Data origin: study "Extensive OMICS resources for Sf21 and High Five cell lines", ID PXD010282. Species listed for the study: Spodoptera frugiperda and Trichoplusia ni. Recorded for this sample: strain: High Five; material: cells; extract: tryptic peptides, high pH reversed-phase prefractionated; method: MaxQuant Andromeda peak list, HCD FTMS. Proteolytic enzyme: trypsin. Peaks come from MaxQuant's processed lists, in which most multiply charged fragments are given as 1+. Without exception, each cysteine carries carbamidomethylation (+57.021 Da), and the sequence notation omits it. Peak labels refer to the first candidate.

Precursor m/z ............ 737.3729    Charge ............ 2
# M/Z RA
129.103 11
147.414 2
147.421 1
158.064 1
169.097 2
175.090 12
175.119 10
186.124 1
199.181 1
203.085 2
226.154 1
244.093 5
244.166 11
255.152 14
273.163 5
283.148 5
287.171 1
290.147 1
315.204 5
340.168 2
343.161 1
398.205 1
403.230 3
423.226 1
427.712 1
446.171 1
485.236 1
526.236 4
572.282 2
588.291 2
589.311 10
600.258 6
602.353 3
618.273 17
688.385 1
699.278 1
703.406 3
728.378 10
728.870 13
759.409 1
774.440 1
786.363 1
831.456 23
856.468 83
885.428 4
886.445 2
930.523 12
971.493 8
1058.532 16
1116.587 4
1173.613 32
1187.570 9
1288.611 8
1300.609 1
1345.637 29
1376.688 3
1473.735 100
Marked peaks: y1 at 175.119, y2 at 290.147, y3 at 403.230, y4 at 589.311, y5 at 688.385, y6 at 759.409, y7 at 856.468, y8 at 971.493, y9 at 1058.532, y10 at 1187.570, y11 at 1288.611, y12 at 1345.637, b2 at 186.124, b3 at 287.171, b6 at 618.273, b8 at 786.363, b9 at 885.428, y4-NH3 at 572.282, b2-NH3 at 169.097, b4-H2O at 398.205, b5-H2O at 485.236, b6-H2O at 600.258, parent at 1473.735
Putative peptide: KGTESDPAVWLDR (secure, 99%)
Mods: none
Theoretical neutral mass: 1472.7260 Da
Mass error: +3.6 ppm
Bonds covered: 12 of 12
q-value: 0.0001
Source protein: Transportin-3 (LOC113497709, A0A7E5VXY6)
Taxon: Trichoplusia ni